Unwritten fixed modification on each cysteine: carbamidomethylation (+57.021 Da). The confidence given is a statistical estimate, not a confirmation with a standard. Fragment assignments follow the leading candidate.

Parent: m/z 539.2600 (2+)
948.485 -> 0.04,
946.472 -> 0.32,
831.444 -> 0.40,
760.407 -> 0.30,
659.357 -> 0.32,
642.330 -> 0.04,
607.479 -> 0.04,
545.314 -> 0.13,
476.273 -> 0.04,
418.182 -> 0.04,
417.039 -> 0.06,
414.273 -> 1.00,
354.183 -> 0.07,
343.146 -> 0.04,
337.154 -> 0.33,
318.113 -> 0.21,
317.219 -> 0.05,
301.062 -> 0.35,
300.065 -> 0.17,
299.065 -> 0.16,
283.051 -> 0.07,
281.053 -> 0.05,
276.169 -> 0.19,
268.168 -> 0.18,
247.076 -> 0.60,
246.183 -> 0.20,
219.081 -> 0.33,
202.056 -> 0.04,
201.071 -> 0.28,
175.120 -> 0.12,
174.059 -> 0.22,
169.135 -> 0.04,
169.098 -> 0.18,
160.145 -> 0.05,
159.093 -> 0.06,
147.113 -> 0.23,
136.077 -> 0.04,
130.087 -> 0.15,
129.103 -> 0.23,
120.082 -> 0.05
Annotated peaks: 129.10 -> y1-H2O | 130.09 -> y1-NH3 | 147.11 -> y1 | 169.10 -> internal PA | 219.08 -> a2 | 246.18 -> y2 | 247.08 -> b2 | 268.17 -> internal PAV | 317.22 -> y3 | 318.11 -> b3 | 343.15 -> internal NMP | 414.27 -> y4 | 545.31 -> y5 | 642.33 -> y6-NH3 | 659.36 -> y6 | 760.41 -> y7 | 831.44 -> y8 | 946.47 -> y9
Best candidate: MDATNMPAVK (0.99)
Chemical formula: C44H76N12O15S2
Calculated mass: 1076.4995 Da
Intensity explained: 66%
Neutral mass: 1076.505 Da

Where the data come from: The biological source of the sample is Homo sapiens. Fragmentation technique: HCD.